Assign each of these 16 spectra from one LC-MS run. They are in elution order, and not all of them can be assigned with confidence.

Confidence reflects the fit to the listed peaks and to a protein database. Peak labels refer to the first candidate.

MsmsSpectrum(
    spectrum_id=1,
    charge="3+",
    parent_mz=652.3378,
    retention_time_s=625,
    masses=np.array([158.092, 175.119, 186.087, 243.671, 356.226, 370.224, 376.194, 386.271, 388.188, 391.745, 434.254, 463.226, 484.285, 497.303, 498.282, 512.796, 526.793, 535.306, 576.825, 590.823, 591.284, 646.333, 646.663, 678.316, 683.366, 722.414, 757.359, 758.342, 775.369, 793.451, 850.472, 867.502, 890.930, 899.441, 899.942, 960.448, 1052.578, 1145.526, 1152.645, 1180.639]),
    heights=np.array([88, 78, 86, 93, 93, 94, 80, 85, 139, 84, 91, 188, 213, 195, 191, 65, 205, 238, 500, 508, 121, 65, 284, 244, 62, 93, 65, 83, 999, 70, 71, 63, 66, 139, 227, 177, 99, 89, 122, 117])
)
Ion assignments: 158.092 y1-NH3, 175.119 y1, 186.087 int. GQ, 370.224 b4^2+, 376.194 y4, 386.271 b1, 388.188 y8^2+, 434.254 b6^2+, 463.226 y5, 497.303 b2-NH3, 498.282 b7^2+, 526.793 b8^2+, 590.823 b9^2+, 591.284 y6, 646.333 parent-H2O^3+, 646.663 parent-NH3^3+, 678.316 y7, 722.414 b4-NH3, 757.359 y8-H2O, 758.342 y8-NH3, 775.369 y8, 793.451 b5-NH3, 850.472 b6-NH3, 867.502 b6, 960.448 y10, 1052.578 b8, 1145.526 y12, 1152.645 a9, 1180.639 b9
Putative IDs:
1) (tmt)-RQPQAGQGQPSQSGSGR: 99%
Precursor error: -0.8 ppm
Peptide ends: one end was not made by the enzyme

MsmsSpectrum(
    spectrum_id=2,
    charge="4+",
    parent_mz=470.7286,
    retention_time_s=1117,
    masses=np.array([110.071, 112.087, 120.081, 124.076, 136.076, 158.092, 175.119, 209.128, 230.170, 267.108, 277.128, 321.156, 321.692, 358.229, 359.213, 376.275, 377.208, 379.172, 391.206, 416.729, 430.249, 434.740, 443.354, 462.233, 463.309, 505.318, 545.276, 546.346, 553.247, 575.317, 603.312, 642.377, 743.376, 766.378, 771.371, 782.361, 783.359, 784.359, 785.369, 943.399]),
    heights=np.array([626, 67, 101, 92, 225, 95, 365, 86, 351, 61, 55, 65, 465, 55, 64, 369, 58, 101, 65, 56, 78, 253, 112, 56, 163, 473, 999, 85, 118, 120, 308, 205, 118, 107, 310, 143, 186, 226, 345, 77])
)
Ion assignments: 110.071 immonium H, 112.087 immonium R-NH3, 120.081 immonium F, 230.170 tag ion, 277.128 b5^2+, 376.275 y1, 379.172 b7^2+, 463.309 y2, 546.346 y3-CH4SO, 553.247 b5, 943.399 b9
Putative IDs:
1) RHSGDFGADAQGAM(ox)SK(tmt): 80%

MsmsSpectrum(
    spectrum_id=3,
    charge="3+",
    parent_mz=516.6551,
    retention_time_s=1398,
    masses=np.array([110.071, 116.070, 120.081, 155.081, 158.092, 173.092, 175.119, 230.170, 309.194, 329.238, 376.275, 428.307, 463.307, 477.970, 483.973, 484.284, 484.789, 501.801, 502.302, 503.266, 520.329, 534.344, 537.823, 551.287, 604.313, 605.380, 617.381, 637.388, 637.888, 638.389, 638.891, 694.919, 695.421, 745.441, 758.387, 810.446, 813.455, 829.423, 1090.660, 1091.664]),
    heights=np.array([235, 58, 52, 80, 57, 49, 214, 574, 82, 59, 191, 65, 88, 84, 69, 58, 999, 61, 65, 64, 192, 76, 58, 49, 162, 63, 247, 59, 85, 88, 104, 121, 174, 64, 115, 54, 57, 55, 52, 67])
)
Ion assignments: 230.170 tag ion, 309.194 b4^2+, 376.275 y1, 534.344 y3, 605.380 y4, 617.381 b4, 745.441 b5
Putative IDs:
1) K(tmt)ATSQVVAGTK(tmt): 50%
2) (tmt)-KATSQVVAGTK(tmt): 30%

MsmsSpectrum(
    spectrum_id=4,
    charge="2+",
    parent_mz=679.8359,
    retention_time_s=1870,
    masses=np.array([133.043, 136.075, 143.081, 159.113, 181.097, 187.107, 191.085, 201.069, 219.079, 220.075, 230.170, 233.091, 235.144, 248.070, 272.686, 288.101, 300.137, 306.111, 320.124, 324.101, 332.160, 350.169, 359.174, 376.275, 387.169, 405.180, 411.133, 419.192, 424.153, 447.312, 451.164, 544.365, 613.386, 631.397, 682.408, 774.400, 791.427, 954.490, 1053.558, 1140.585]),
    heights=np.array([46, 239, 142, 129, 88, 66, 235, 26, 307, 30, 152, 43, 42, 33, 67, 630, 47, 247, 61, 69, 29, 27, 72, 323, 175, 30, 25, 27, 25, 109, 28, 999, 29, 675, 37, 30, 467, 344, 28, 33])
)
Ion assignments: 133.043 immonium C(cam), 136.075 immonium Y, 159.113 int. SV-CO, 187.107 int. SV, 191.085 a2, 201.069 b2-H2O, 219.079 b2, 220.075 int. C(cam)S-CO, 230.170 tag ion, 248.070 int. C(cam)S, 288.101 b3-H2O, 306.111 b3, 324.101 int. YC(cam), 332.160 int. SVY-H2O, 350.169 int. SVY, 376.275 y1, 387.169 b4-H2O, 405.180 b4, 411.133 int. YC(cam)S, 447.312 y2, 544.365 y3, 613.386 y4-H2O, 631.397 y4, 774.400 y5-NH3, 791.427 y5, 954.490 y6, 1053.558 y7, 1140.585 y8
Putative IDs:
1) SMSVYC(cam)SPAK(tmt): 99%
Precursor error: -0.0 ppm

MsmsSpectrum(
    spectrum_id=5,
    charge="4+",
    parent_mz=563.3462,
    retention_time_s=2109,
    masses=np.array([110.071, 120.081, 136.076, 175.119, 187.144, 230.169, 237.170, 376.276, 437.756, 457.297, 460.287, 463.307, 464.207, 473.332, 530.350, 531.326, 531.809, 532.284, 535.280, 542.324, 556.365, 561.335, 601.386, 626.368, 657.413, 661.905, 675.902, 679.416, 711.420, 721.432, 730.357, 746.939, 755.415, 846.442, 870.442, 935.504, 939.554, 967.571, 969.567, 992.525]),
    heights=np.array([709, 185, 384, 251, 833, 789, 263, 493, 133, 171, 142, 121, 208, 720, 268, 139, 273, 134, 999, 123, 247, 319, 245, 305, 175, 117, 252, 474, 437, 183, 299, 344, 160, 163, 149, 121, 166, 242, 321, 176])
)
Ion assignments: nothing assigned
Putative IDs: no reliable match

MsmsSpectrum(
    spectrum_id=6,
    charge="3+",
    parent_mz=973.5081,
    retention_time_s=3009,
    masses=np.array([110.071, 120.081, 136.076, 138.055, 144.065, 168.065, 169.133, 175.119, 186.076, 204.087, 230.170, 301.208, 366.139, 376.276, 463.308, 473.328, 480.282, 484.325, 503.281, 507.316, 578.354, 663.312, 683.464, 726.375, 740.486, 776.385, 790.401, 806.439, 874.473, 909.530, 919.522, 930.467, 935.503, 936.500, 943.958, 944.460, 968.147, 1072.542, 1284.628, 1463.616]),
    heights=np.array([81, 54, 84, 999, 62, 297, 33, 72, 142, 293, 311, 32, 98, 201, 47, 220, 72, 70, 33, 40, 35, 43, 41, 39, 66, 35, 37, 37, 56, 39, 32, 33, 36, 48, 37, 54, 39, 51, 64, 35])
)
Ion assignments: 120.081 immonium F, 136.076 immonium Y, 230.170 tag ion, 376.276 y1, 480.282 b4^2+, 507.316 y2, 578.354 y3, 726.375 b8^2+, 790.401 b9^2+, 806.439 y5, 919.522 y6, 943.958 b12^2+, 944.460 b12^2+ isotope
Putative IDs:
1) (tmt)-QK(tmt)EN(deam)GC(cam)FQQSGYLLNNAMK(tmt): 90%
2) (tmt)-Q(deam)K(tmt)ENGC(cam)FQQSGYLLNNAMK(tmt): 5%
Precursor error: -0.3 ppm

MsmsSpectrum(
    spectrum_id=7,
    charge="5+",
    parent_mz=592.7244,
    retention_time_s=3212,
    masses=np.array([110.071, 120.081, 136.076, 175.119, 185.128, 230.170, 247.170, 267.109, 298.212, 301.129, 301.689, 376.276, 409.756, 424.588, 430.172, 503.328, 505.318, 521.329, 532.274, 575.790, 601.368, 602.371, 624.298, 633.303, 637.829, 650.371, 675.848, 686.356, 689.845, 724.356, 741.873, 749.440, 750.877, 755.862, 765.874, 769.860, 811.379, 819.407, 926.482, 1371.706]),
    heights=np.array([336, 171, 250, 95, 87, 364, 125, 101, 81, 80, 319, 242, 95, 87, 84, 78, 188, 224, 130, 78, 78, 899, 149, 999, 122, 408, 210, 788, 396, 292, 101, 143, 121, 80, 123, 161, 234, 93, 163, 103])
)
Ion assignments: 110.071 immonium H, 136.076 immonium Y, 175.119 y1, 230.170 tag ion, 298.212 int. LAL, 409.756 y5^2+, 430.172 int. YHE, 521.329 b2, 637.829 y9^2+, 650.371 b3, 686.356 y10^2+, 741.873 y11-H2O^2+, 749.440 b4, 750.877 y11^2+, 819.407 y12^2+, 1371.706 y10
Putative IDs:
1) K(tmt)YEVLALLYHEPPEDDK(tmt)ASQR: 90%
Precursor error: -0.0 ppm

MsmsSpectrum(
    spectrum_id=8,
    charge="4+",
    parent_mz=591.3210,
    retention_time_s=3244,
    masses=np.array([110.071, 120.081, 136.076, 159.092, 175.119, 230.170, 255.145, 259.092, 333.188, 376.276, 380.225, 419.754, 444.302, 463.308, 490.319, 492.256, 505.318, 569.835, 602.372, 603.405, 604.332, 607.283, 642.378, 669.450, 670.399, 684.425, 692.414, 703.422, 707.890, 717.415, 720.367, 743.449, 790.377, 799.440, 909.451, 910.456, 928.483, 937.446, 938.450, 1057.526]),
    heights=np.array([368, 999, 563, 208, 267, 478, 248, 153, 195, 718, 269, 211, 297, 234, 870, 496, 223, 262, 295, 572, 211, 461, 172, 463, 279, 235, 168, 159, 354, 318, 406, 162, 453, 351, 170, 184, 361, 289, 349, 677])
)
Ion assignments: 110.071 immonium H, 120.081 immonium F, 175.119 y1, 230.170 tag ion, 333.188 y3, 380.225 b6^3+, 569.835 b6^2+, 707.890 b8^2+
Putative IDs:
1) (tmt)-GLK(tmt)HEDFELLC(cam)LDGTR with an M+1 precursor: 35%

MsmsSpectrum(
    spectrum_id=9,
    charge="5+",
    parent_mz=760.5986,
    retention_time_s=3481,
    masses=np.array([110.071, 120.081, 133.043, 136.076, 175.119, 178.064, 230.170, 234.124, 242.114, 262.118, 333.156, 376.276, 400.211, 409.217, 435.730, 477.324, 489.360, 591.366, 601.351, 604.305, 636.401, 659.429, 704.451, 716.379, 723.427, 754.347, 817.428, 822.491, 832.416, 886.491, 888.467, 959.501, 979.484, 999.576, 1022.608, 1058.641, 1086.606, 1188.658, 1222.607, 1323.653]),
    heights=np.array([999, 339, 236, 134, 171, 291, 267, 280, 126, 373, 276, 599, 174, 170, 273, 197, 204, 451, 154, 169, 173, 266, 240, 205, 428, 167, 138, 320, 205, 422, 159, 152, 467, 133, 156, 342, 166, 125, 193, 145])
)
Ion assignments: 110.071 immonium H, 120.081 immonium F, 133.043 a1, 136.076 immonium Y, 230.170 tag ion, 242.114 int. PSG, 376.276 y1, 477.324 y2, 591.366 y3, 704.451 y4, 1058.641 y8
Putative IDs:
1) C(cam)QGGNNAGHTVVVDGK(tmt)EYDFHLLPSGIINTK(tmt): 60%

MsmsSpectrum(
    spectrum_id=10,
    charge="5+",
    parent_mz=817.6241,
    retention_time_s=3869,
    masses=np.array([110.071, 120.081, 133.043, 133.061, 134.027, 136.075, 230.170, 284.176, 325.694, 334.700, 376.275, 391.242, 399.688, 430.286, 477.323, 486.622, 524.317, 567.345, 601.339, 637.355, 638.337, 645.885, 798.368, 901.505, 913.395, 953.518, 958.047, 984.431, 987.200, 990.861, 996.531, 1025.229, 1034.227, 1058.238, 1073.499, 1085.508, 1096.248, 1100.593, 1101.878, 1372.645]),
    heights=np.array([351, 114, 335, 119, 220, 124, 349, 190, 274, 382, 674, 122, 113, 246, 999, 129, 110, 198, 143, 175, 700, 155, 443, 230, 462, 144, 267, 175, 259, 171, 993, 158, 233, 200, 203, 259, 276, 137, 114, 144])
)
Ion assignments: nothing assigned
Putative IDs: no peptide assigned

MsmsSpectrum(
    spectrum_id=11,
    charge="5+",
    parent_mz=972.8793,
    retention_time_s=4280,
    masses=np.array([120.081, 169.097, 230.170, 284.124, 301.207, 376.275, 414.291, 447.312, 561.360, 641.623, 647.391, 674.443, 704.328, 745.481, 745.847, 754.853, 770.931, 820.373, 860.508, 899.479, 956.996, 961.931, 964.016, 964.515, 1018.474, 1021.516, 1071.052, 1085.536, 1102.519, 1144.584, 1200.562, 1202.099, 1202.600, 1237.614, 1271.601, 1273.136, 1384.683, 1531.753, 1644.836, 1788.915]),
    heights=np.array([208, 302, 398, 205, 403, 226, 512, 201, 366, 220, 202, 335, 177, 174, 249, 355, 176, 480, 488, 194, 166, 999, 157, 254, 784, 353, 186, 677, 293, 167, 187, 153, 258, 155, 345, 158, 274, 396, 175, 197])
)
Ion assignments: nothing assigned
Putative IDs: unassigned

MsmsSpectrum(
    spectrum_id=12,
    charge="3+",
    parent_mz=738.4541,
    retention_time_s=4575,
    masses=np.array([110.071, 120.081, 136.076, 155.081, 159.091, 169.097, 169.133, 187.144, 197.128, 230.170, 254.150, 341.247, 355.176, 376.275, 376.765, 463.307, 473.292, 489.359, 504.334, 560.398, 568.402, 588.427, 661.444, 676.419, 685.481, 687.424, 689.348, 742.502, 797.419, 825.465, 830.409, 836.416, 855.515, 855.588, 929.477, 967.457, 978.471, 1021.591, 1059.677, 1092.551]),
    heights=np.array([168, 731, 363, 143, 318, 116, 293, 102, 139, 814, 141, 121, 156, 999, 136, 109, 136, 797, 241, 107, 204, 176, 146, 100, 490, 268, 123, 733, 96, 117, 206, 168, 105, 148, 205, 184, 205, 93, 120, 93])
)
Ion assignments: 120.081 immonium F, 155.081 int. GP, 159.091 immonium W, 169.097 int. PA, 187.144 a2, 197.128 b2-H2O, 230.170 tag ion, 254.150 int. GPV, 355.176 int. PAW, 376.275 y1, 473.292 int. DK(tmt), 489.359 y2, 588.427 y3, 685.481 y4, 687.424 b4, 742.502 y5, 855.515 b6, 855.588 y6, 1059.677 y8
Putative IDs:
1) TIDK(tmt)PAWLGFLGPVIK(tmt): 99%
Precursor error: +0.7 ppm

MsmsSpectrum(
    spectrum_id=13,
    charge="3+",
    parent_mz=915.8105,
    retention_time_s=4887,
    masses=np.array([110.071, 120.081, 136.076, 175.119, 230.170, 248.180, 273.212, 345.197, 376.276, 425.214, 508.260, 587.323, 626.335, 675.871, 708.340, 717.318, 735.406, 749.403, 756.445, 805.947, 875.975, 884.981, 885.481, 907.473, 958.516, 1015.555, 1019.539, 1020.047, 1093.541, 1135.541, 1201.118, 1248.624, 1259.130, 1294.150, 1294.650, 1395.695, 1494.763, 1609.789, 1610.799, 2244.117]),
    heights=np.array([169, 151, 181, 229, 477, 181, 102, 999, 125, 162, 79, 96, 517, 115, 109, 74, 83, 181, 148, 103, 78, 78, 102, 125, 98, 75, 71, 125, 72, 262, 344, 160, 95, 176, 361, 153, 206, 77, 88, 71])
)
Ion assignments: 120.081 immonium F, 136.076 immonium Y, 175.119 y1, 230.170 tag ion, 345.197 b1, 425.214 y3, 508.260 b2, 626.335 b7^2+, 675.871 b8^2+, 708.340 b4, 717.318 y5, 749.403 b9^2+, 805.947 b10^2+, 875.975 b12-H2O^2+, 884.981 b12^2+, 885.481 b12^2+ isotope, 958.516 b13^2+, 1019.539 y15^2+, 1020.047 y15^2+ isotope, 1135.541 y9, 1201.118 y18^2+, 1248.624 y10, 1395.695 y11, 1494.763 y12, 1609.789 y13, 1610.799 y13 isotope
Putative IDs:
1) (tmt)-N(deam)YAEAK(tmt)DVFLGTFLYEYSR: 99%
Precursor error: -0.2 ppm

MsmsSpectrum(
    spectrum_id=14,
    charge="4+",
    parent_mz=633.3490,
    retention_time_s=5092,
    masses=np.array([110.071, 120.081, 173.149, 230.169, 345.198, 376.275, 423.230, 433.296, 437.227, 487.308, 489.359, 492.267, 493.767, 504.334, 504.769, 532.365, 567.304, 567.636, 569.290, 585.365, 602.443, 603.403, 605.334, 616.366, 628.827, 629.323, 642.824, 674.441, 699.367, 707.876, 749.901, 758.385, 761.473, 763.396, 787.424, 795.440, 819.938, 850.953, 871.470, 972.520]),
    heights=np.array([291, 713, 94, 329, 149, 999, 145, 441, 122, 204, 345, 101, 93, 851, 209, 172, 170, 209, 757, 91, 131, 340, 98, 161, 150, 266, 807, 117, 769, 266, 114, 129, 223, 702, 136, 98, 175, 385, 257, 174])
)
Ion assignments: 110.071 immonium H, 120.081 immonium F, 230.169 tag ion, 345.198 b1, 376.275 y1, 487.308 y2-NH3, 504.334 y2, 504.769 b7^2+, 569.290 b8^2+, 603.403 y3, 642.824 b9^2+, 674.441 y4, 699.367 b10^2+, 758.385 b5, 761.473 y5, 763.396 b11^2+, 819.938 b12^2+, 871.470 b6
Putative IDs:
1) (tmt)-N(deam)GQVELHEFLQLMSAVQK(tmt): 98%
Precursor error: +0.1 ppm

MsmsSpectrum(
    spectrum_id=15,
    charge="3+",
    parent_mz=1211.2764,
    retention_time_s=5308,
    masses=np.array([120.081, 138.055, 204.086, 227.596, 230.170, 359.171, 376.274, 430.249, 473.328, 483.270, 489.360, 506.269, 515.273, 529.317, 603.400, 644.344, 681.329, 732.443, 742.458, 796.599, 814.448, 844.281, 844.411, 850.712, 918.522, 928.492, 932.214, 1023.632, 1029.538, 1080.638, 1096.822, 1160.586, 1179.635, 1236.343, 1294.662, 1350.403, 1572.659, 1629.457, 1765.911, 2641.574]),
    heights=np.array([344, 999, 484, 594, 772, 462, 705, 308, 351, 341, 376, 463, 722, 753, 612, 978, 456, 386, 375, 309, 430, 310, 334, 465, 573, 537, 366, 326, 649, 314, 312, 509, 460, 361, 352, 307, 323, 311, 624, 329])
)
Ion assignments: 120.081 immonium F, 230.170 tag ion, 359.171 int. PFN, 376.274 y1, 430.249 b2, 489.360 y2, 529.317 b3, 603.400 y3, 644.344 b4, 732.443 y4, 814.448 b6, 918.522 y5, 928.492 b7, 1029.538 b8, 1179.635 y7, 1294.662 y8, 1765.911 y12
Putative IDs:
1) (tmt)-EAVN(deam)GLNTM(ox)NSDASTLPFNIDNFWENLK(tmt) with an M+2 precursor: 90%

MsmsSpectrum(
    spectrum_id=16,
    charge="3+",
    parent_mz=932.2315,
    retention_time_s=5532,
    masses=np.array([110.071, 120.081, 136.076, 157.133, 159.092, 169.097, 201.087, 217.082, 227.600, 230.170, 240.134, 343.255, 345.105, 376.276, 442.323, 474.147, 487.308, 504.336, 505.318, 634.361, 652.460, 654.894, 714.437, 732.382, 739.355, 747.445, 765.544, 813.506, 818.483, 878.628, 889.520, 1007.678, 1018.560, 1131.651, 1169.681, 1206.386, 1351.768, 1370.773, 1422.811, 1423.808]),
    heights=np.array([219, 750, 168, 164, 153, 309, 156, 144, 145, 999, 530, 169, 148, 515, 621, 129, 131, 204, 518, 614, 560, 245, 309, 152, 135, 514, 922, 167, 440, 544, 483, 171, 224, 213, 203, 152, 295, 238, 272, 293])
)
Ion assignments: 120.081 immonium F, 136.076 immonium Y, 230.170 tag ion, 376.276 y1, 487.308 b3, 504.336 y3, 714.437 b5, 813.506 b6, 1169.681 b9
Putative IDs:
1) (tmt)-VSALNVLQDLGLFGLYK(tmt)GAK(tmt) with an M+1 precursor: 80%

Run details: Sample origin: Mus musculus. Tissue lysis in RIPA, acetone precipitation, trypsin digestion, TMT11plex labelling, ZIC-HILIC glycopeptide enrichment; Vanquish Neo nanoLC, Orbitrap Exploris 240, DDA stepped HCD. Sample details: strain: C57BL/6N; sex: male and female mixed in TMT set. The sample was digested using trypsin. The measurements used Orbitrap Exploris 240 as the mass spectrometer and HCD for fragmentation.